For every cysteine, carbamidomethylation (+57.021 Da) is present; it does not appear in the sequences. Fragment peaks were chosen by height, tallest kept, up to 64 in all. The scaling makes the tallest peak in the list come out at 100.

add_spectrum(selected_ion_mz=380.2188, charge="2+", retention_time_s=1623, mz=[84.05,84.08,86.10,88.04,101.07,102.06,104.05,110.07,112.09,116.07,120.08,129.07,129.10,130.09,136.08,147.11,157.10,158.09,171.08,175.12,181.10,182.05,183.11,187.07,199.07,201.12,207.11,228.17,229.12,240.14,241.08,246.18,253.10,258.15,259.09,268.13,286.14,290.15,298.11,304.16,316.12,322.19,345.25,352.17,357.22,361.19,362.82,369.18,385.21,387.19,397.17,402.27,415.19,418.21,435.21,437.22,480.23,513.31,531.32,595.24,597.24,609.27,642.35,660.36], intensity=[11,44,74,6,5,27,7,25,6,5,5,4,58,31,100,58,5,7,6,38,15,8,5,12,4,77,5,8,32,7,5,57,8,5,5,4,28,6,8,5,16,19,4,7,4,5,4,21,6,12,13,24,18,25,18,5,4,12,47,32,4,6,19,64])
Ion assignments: 201.12 is a_2, 660.36 is y_6, 147.11 is y_1, 129.10 is y_1-H2O, 246.18 is y_2, 531.32 is y_5, 84.08 is immonium K-NH3, 229.12 is b_2, 130.09 is y_1-NH3, 286.14 is internal EGV, 102.06 is immonium E, 402.27 is y_4, 642.35 is y_6-H2O, 415.19 is b_4, 316.12 is internal EEG, 397.17 is b_4-H2O, 513.31 is y_5-H2O, 387.19 is a_4, 84.05 is immonium E-H2O, 298.11 is internal EEG-H2O, 228.17 is y_2-H2O, 385.21 is internal EGVV, 268.13 is internal EGV-H2O, 345.25 is y_3
Plausible peptides:
1) VEEGVVK - 99%
Mods: none
Elemental formula: C33H58N8O12
Backbone bonds with an ion: 6 of 6
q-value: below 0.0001
From protein: 3DE-3beta-reductase (101735876, A0A1B2G267)
Location: 93-99
Taxon: Bombyx mori
Order not fixed by the main ion series: none

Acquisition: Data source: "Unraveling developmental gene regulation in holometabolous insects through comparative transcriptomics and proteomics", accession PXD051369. The sample was sourced from Bombyx mori. Sample conditions: material: whole animal; time: egg, freshly laid (white); stage: egg. Proteins were cut into peptides with trypsin. Data were collected with HCD fragmentation on Orbitrap Exploris 480.